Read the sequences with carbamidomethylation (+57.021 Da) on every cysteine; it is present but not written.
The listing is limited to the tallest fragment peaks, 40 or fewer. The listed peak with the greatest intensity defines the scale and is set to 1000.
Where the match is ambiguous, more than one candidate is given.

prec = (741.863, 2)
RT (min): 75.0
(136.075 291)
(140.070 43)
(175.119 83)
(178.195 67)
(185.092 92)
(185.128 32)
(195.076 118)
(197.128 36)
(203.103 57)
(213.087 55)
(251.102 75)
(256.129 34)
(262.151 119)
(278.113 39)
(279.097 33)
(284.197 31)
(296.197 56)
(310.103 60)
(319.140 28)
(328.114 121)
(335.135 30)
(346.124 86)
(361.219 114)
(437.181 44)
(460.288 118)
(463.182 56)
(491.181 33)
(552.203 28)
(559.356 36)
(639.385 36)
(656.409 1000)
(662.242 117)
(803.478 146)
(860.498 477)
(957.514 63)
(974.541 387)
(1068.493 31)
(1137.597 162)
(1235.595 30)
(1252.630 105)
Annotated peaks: {"y1": 175.119, "y2": 262.151, "y3": 361.219, "y4": 460.288, "y5": 559.356, "y6": 656.409, "y7": 803.478, "y8": 860.498, "y9": 974.541, "y10": 1137.597, "y11": 1252.630, "b3": 346.124, "y6-NH3": 639.385, "y9-NH3": 957.514, "y11-NH3": 1235.595, "b2-H2O": 213.087, "b3-H2O": 328.114, "b4-H2O": 491.181, "b6-H2O": 662.242, "a2": 203.103, "PV internal": 197.128, "DY-CO internal": 251.102, "YN internal": 278.113, "DY internal": 279.097, "PVV internal": 296.197, "NGF internal": 319.140, "YNG internal": 335.135, "immonium Y": 136.075}
Top hit: ETDYNGFPVVVSR - confident
Mods: none | Theoretical neutral mass: 1481.7151 Da | Matched intensity: 86% | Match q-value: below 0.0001

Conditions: The sample was obtained from Homo sapiens. Digestion protease: trypsin. The measurements were made on Orbitrap Fusion Lumos.